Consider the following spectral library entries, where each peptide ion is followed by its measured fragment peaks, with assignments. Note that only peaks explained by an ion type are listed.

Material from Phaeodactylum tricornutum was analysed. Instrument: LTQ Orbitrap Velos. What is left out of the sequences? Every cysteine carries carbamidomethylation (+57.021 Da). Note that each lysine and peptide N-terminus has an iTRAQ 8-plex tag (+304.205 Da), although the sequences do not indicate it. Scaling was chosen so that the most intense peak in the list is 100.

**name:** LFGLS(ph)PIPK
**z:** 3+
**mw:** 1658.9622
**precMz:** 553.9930
183.149;18 <int(PI-28)>
211.145;2 <int(PI)>
274.688;52 <y2^2>
378.142;2 <int(LS(ph)P)>
390.299;2 <a1>
418.294;19 <b1>
451.315;26 <y1>
530.358;3 <y2-18>
537.366;3 <a2>
548.368;100 <y2>
565.363;15 <b2>
622.384;20 <b3>
661.445;2 <y3>
707.475;3 <a4>
735.470;6 <b4>
758.503;2 <y4>
804.490;35 <b5-98>
901.542;8 <b6-98>
1014.628;8 <b7-98>
1084.609;2 <a7>
1112.611;2 <b7>
1113.601;3 <b7 13C>
//
Confidence: 99%